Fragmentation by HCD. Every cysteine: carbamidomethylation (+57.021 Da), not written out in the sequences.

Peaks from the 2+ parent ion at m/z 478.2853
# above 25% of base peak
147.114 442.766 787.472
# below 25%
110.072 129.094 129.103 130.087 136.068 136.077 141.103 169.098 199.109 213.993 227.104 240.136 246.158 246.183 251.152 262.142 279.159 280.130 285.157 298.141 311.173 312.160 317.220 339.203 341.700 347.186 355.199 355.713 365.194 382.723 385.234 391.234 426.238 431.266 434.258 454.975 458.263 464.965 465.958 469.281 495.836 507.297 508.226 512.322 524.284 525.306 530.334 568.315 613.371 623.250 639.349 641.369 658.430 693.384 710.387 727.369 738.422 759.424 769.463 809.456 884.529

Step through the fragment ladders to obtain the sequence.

A precursor at m/z 478.2853 with charge 2+ means a neutral mass of 954.556 Da.

y series, C-terminal residue first, counted from water plus a proton (19.018):
y1 147.114: +128.096 = K
y2 246.183: +99.069 = V
y3 317.220: +71.037 = A
y4 431.266: +114.046 = N
y5 530.334: +99.068 = V
y6 658.430: +128.096 = K
y7 787.472: +129.042 = E
y8 884.529: +97.057 = P
Between the last y ion and the whole peptide (MH+): 71.03 = A

Series: b; read from: N-terminus; start: a proton (1.007):
b2 169.098: +168.091 = perhaps A + P (order unknown)
b3 298.141: +129.043 = E
b4 426.238: +128.097 = K
b5 525.306: +99.068 = V
b6 639.349: +114.043 = N
b7 710.387: +71.038 = A
b8 809.456: +99.069 = V
Final b -> MH+ less water: 128.10 = K

matched_peptide = APEKVNAVK; calculated_mass = 954.550 Da.

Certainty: secure
Marked peaks: y1-H2O+ 129.103 | y1-NH3+ 130.087 | a2+ 141.103 | y1+ 147.114 | b2+ 169.098 | internal-PE-CO 199.109 | internal-PE 227.104 | y2+ 246.183 | b3-H2O+ 280.130 | internal-VNA 285.157 | b3+ 298.141 | b6-H2O++ 311.173 | y3+ 317.220 | b7-NH3++ 347.186 | internal-PEK 355.199 | y7-H2O++ 385.234 | b4+ 426.238 | y4+ 431.266 | y8-NH3++ 434.258 | y8++ 442.766 | prec-H2O++ 469.281 | b5-H2O+ 507.297 | b5+ 525.306 | y5+ 530.334 | internal-PEKVN 568.315 | b6+ 639.349 | y6+ 658.430 | b7+ 710.387 | y7-H2O+ 769.463 | y7+ 787.472 | b8+ 809.456 | y8+ 884.529